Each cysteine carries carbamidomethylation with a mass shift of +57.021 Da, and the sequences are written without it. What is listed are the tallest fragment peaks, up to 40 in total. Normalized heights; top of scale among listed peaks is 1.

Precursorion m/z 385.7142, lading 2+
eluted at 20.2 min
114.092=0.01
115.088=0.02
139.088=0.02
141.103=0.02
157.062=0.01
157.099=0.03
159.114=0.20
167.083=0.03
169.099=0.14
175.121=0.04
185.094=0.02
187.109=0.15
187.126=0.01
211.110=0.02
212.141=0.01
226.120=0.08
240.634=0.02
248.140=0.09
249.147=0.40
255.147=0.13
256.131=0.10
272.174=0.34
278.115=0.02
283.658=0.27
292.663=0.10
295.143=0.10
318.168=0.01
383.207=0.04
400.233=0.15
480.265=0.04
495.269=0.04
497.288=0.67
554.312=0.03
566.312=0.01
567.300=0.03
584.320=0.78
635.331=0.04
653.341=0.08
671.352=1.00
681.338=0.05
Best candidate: VSSPQPR
Estimated probability: 0.99
Modifications: none | Molecular formula: C32H55N11O11 | Monoisotopic mass: 769.4083 Da | Error: +7.3 ppm | Precursor neutral mass: 769.414 Da
Fragment annotation:
671.35 y6
584.32 y5
497.29 y4
249.15 y4 2+
272.17 y2
283.66 y5-H2O 2+
159.11 a2
187.11 b2
400.23 y3
169.10 b2-H2O
255.15 y2-NH3
292.66 y5 2+
256.13 b3-H2O
653.34 y6-H2O
226.12 internal-PQ
175.12 y1
480.27 y4-NH3
383.21 y3-NH3
167.08 internal-SP-H2O
157.10 internal-SP-CO
240.63 y4-NH3 2+
185.09 internal-SP
566.31 y5-H2O

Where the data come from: The sample was taken from Homo sapiens. Peptides were produced with trypsin as the protease. Peptide fragmentation: HCD.